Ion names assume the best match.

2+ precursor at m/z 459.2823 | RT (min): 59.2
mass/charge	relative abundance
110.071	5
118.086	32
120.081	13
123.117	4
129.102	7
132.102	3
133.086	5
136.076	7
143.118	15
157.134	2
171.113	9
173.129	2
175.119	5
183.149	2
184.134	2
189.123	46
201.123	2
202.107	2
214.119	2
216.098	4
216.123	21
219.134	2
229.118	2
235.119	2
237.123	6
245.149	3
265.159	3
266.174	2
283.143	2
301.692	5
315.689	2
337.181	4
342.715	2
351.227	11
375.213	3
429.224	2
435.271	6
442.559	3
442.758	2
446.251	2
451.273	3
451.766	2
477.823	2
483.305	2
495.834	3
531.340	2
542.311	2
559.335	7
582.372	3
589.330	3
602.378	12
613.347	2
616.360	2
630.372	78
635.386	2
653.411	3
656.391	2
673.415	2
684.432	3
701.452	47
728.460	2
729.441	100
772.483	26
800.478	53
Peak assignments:
* 118.086 = y1
* 189.123 = y2
* 375.213 = b3
* 446.251 = b4
* 559.335 = b5
* 630.372 = b6
* 315.689 = b6²⁺
* 729.441 = b7
* 800.478 = b8
* 171.113 = y2-H2O
* 429.224 = b4-NH3
* 542.311 = b5-NH3
* 613.347 = b6-NH3
* 531.340 = a5
* 602.378 = a6
* 772.483 = a8
* 120.081 = imm F
Call: FARALAVAV - secure
Formula: C43H72N12O10
Theoretical neutral mass: 916.5494 Da
Matched intensity: 64%
Protein: Roundabout homolog 4 (ROBO4, Q8WZ75)
Location: 906-914
Precursor neutral mass: 916.550 Da

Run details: Sample organism: Homo sapiens. No protease digestion was performed before the peptides were measured. Spectra were recorded on Orbitrap Fusion Lumos using HCD fragmentation.